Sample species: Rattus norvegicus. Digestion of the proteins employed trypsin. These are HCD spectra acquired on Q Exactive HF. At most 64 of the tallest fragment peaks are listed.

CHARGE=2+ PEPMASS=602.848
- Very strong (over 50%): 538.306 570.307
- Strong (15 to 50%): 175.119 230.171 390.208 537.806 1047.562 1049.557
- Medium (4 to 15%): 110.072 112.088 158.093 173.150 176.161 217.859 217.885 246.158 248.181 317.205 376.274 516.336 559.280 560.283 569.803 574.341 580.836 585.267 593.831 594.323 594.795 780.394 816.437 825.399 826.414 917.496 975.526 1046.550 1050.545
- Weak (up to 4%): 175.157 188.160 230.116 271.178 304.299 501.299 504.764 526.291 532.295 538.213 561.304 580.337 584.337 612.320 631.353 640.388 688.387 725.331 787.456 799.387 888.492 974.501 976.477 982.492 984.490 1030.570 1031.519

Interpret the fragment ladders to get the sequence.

Converting the precursor at m/z 602.848 (2+) to neutral mass gives 1203.681 Da.

y-ion series, C-terminus onward, starting at 19.018 (water plus a proton):
y1 175.119: +156.101 = R
y? 631.353: +456.234 = a gap that this step does not resolve
y? 787.456: +156.103 = tentatively R, or G + V, order unknown
y? 888.492: +101.036 = T
Subtracting the last y ion from MH+: 316.20 = S with the terminal +229.16

b series, N-terminal end first, starting from the mass of a proton (1.007):
b1 317.205: +316.198 = S with the terminal +229.16
b? 574.341: +257.136 = tentatively A + W, or R + T, order unknown
b? 688.387: +114.046 = N
b? 816.437: +128.050 = Q
b? 917.496: +101.059 = T
b? 1030.570: +113.074 = L/I
Gap from the last b ion to MH+ - H2O: 156.11 = R

These singly charged ions give only part of the sequence: [TMT6plex]-ST(156.103 Da)NQTLR. Mass does not tell L from I, so L stands for either.

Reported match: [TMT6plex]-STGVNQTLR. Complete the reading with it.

The gap of 156.103 is GV, calculated 156.090.
Calculated mass 1203.677 Da; observed 1203.681 Da.

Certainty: 0.99
Interpreted peaks: 112.088 is immonium R-NH3, 158.093 is y1-NH3, 175.119 is y1, 230.171 is intact tag, 271.178 is y2-NH3, 317.205 is b1, 574.341 is b4, 593.831 is precursor-H2O++, 594.323 is precursor-NH3++, 631.353 is y5, 688.387 is b5, 787.456 is y7, 816.437 is b6, 888.492 is y8, 917.496 is b7, 1030.570 is b8